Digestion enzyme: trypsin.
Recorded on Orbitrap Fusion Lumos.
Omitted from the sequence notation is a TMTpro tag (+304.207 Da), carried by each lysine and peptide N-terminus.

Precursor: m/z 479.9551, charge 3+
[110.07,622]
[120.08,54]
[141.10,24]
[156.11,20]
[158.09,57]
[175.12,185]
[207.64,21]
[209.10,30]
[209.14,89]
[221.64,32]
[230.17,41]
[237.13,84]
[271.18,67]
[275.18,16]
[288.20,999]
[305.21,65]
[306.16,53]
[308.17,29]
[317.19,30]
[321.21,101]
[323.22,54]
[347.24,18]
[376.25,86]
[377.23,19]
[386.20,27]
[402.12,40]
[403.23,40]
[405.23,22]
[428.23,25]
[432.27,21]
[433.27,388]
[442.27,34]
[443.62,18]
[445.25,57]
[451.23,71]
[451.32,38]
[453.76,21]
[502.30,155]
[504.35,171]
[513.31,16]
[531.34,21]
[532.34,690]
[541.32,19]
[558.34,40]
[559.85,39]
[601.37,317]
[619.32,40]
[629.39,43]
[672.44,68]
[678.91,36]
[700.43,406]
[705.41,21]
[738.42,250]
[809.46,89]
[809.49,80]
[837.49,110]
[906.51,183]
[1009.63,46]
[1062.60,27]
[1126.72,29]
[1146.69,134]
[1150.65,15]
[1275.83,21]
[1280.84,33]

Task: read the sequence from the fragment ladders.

The precursor has m/z 479.9551 and charge 3+, which gives a neutral mass of 1436.843 Da.

y series | from C-terminus | start H2O + H+ (19.018):
y1 175.12: +156.10 = R
y2 288.20: +113.08 = L/I
y3 403.23: +115.03 = D
y4 502.30: +99.07 = V
y5 601.37: +99.07 = V
y6 738.42: +137.05 = H
y7 809.46: +71.04 = A
y8 906.51: +97.05 = P
y? 1062.60: +156.09 = tentatively R, or G + V, order unknown
The whole peptide (MH+) lies 375.25 above the last y ion, matching A with the terminal +304.21

b series, read from the N-terminus, beginning at a proton (1.007):
b1 376.25: +375.24 = A with the terminal +304.21
b2 433.27: +57.02 = G
b3 532.34: +99.07 = V
b4 629.39: +97.05 = P
b5 700.43: +71.04 = A
b6 837.49: +137.06 = H
b? 1150.65: +313.16 = a gap (residues unknown)
MH+ less water exceeds the last b ion by 269.19, corresponding to tentatively L/I + R, order unknown

Result: AGVPAHVVDLR, 1436.842 Da (calculated). Telling L from I takes more than these masses.

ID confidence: 99%
Annotated peaks:
175.12  y1+
288.20  y2+
403.23  y3+
502.30  y4+
601.37  y5+
738.42  y6+
809.46  y7+
906.51  y8+
453.76  y8++
1062.60  y10+
376.25  b1+
433.27  b2+
532.34  b3+
629.39  b4+
700.43  b5+
837.49  b6+
1150.65  b9+
158.09  y1-NH3+
271.18  y2-NH3+
386.20  y3-NH3+
445.25  y8-NH3++
504.35  a3+
672.44  a5+
809.49  a6+
209.10  AH internal
209.14  HV-CO internal
237.13  HV internal
306.16  PAH internal
308.17  AHV internal
405.23  VPAH internal
451.23  HVVD internal
619.32  PAHVVD internal
110.07  immonium H
305.21  whole tag